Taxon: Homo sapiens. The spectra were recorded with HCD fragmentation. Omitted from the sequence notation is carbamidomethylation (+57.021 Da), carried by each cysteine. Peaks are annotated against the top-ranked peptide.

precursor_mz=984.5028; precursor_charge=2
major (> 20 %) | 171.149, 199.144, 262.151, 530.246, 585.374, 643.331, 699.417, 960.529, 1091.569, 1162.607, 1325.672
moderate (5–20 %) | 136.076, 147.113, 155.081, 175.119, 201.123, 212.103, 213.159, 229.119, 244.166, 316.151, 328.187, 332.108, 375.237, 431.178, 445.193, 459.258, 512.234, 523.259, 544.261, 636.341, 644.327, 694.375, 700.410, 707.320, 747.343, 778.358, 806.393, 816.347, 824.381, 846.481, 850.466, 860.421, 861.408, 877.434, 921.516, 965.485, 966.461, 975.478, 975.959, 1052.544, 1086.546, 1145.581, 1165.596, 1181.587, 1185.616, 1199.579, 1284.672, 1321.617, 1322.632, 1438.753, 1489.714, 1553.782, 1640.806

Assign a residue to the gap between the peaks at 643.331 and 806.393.
The distance between the peaks is 163.062, which fits the residue mass of tyrosine (Y), 163.063.

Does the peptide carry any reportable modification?
No reportable modification.

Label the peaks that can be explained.
- 175.119: y1 +R
- 262.151: y2 +S
- 375.237: y3 +I
- 585.374: y5 +PI
- 699.417: y6 +N
- 846.481: y7 +F
- 960.529: y8 +N
- 1091.569: y9 +M
- 1162.607: y10 +A
- 1325.672: y11 +Y
- 1438.753: y12 +L
- 1553.782: y13 +D
- 1640.806: y14 +S
- 199.144: b2 +VV
- 328.187: b3 +E
- 530.246: b5 +SD
- 643.331: b6 +L
- 806.393: b7 +Y
- 877.434: b8 +A
- 1145.581: y10-NH3
- 512.234: b5-H2O
- 171.149: a2
- 201.123: int IS
- 212.103: int NP
- 229.119: int VE
- 316.151: int VES
- 332.108: int ESD
- 431.178: int VESD
- 445.193: int ESDL
- 136.076: imm. Y

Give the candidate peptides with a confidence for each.
* VVESDLYAMNFNPIISR (99%)

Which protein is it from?
NAD(P)H dehydrogenase [quinone] 1 (NQO1, P15559), residues 37 to 53.

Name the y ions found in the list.
y1, y2, y3, y5, y6, y7, y8, y9, y10, y11, y12, y13 and y14.

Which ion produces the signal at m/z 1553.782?
m/z 1553.782 represents y13, namely the last 13 residues (DLYAMNFNPIISR), charge 1+.